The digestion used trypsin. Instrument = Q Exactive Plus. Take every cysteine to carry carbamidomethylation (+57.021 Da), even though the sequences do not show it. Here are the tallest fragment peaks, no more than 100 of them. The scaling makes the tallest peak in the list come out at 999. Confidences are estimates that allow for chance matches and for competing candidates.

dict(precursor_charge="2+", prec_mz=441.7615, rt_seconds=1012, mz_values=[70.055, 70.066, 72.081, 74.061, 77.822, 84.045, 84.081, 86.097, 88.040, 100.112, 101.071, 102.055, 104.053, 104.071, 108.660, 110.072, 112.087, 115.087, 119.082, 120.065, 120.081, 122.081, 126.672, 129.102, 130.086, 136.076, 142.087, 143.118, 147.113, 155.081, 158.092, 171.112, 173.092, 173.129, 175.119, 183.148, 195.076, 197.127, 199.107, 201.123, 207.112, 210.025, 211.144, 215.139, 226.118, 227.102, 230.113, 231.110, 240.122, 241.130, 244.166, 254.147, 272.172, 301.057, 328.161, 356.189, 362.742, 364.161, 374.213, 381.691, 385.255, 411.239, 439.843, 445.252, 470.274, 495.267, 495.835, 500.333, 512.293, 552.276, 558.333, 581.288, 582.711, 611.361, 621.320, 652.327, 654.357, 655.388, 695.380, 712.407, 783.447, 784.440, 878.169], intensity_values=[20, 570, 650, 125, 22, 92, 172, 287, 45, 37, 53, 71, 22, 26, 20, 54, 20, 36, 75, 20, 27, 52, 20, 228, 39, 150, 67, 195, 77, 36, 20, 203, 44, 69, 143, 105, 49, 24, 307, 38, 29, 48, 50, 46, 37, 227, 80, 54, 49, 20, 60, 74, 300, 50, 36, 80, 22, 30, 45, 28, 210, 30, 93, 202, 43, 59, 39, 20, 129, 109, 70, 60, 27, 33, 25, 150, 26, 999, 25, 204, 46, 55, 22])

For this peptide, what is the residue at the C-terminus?
Arginine (R).

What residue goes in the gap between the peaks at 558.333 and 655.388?
Gap 97.055: proline (P), residue mass 97.053.

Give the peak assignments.
175.119 -> y1 +R | 374.213 -> y4 +GAA | 445.252 -> y5 +A | 558.333 -> y6 +L | 655.388 -> y7 +P | 712.407 -> y8 +G | 171.112 -> b2 +GL | 158.092 -> y1-NH3 | 695.380 -> y8-NH3 | 143.118 -> a2 | 70.066 -> imm. P | 86.097 -> imm. L/I | 112.087 -> imm. R-NH3

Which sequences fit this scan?
GLGPLAGAAR
Probability correct: 99%

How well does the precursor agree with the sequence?
m/z calculated: 441.7614. Resulting error: +0.2 ppm.

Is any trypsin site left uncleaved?
No missed sites.

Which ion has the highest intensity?
The peak at m/z 655.388 belongs to y7, i.e. the last 7 residues (PLAGAAR), charge 1+.

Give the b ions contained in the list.
b2.